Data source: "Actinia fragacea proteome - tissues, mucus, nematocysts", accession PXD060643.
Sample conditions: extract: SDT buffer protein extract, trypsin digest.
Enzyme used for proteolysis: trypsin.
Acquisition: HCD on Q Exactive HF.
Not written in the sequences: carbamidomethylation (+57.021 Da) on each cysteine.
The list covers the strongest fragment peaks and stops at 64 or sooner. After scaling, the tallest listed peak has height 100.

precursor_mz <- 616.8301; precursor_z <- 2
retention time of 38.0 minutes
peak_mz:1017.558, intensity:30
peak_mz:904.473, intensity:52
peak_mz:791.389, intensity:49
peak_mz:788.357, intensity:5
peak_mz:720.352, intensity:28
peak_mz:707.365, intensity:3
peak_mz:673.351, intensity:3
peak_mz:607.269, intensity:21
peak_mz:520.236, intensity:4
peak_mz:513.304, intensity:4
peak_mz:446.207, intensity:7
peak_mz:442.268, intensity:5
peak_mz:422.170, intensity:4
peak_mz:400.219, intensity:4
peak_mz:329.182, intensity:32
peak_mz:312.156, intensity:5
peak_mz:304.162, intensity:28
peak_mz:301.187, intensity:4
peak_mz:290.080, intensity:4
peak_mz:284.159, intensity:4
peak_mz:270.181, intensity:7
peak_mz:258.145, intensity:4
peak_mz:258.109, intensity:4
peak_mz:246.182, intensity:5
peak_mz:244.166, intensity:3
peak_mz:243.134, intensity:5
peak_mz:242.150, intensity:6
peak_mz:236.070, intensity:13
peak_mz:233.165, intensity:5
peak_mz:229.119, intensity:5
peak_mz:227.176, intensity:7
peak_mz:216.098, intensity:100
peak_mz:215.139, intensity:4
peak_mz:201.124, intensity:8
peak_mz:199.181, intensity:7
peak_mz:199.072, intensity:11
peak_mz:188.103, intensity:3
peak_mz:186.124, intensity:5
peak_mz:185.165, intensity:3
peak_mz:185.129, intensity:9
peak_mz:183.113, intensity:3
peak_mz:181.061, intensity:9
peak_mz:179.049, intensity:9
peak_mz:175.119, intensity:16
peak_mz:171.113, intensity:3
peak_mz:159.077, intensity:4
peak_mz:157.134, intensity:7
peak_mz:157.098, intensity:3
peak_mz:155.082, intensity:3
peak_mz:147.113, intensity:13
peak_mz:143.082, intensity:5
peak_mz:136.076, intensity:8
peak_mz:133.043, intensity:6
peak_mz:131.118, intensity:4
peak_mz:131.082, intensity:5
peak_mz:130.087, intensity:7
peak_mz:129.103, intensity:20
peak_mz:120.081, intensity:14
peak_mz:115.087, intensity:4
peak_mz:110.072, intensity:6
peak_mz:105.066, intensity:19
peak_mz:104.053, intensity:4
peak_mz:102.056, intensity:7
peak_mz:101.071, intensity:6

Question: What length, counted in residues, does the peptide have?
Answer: Number of residues: 11.

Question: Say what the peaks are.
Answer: 175.12 is y1 | 304.16 is y2 | 520.24 is y4 | 607.27 is y5 | 720.35 is y6 | 791.39 is y7 | 904.47 is y8 | 1017.56 is y9 | 216.10 is b2 | 329.18 is b3 | 442.27 is b4 | 513.30 is b5 | 199.07 is b2-NH3 | 312.16 is b3-NH3 | 188.10 is a2 | 301.19 is a3 | 157.13 is internal LA-CO | 183.11 is internal LS-H2O | 185.13 is internal LA | 199.18 is internal IL-CO | 201.12 is internal LS | 227.18 is internal IL | 242.15 is internal QI | 101.07 is imm. Q | 102.06 is imm. E

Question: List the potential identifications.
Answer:
  SQILALSTDER [confident]

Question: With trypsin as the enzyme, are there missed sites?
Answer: Zero.

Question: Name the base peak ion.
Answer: For m/z 216.098, the assignment is b2: the first 2 residues (SQ), charge 1+.

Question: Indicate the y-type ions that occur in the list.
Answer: y1, y2, y4, y5, y6, y7, y8 and y9.